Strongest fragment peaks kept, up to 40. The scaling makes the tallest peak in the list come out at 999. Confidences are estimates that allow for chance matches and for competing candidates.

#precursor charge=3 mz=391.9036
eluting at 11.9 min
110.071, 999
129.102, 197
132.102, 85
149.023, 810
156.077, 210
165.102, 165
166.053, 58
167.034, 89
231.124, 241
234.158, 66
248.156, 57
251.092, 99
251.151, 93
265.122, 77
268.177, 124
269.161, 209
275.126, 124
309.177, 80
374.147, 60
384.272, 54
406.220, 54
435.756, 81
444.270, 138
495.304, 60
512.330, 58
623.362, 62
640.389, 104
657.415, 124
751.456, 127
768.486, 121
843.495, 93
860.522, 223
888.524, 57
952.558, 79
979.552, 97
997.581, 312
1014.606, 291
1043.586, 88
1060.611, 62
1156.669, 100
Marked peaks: y1+ +L at 132.102, y2+ +H at 269.161, y3+ +H at 406.220, b3+ +KRV at 384.272, b4+ +Q at 512.330, b5+ +Q at 640.389, b6+ +K at 768.486, y2-H2O+ at 251.151, b2-NH3+ at 268.177, b4-NH3+ at 495.304, b4-NH3++ at 248.156, b5-NH3+ at 623.362, b6-NH3+ at 751.456, b7-NH3+ at 888.524, b7-H2O++ at 444.270, H immonium at 110.071
Peptide call: KRVQQKHHL
Chance of being right: 0.99
Mods: none
Calculated mass: 1172.6891 Da
Precursor error: -0.1 ppm
Share of listed intensity explained: 39%
Cleavages seen: 6 of 8
Precursor neutral mass: 1172.689 Da
Order taken from the database: K1-V3

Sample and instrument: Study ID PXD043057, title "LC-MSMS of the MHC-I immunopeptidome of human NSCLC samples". This sample is of Homo sapiens origin. Sample details: material: lung tumor tissue; clinical group: non-small cell lung carcinoma; extract: MHC class I immunoprecipitation (W6/32), eluted peptides. Digestion enzyme: none used. For these measurements the instrument was orbitrap.